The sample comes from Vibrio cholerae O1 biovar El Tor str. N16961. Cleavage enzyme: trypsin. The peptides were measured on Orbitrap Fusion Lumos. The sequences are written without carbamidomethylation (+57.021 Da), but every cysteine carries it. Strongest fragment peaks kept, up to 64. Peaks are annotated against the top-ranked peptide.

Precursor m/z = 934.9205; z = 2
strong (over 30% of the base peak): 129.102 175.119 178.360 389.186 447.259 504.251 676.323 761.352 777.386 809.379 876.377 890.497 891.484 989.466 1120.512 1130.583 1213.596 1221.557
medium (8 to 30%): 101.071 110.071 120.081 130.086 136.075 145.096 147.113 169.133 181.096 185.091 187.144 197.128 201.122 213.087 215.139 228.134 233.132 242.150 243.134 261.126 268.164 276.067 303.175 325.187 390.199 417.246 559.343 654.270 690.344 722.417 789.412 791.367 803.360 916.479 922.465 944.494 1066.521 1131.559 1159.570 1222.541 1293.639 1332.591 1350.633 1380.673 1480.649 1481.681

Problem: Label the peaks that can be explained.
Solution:
175.119: y1
303.175: y3
504.251: y5
761.352: y8
876.377: y9
989.466: y10
1120.512: y11
1221.557: y12
1480.649: y14
261.126: b2
389.186: b3
1332.591: y13-NH3
197.128: b2-CH4SO
325.187: b3-CH4SO
233.132: a2
101.071: Imm-Q

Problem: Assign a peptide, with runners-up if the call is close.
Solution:
- M[Oxidation]IQMQTMLDAADNSGAR (confidence 99%)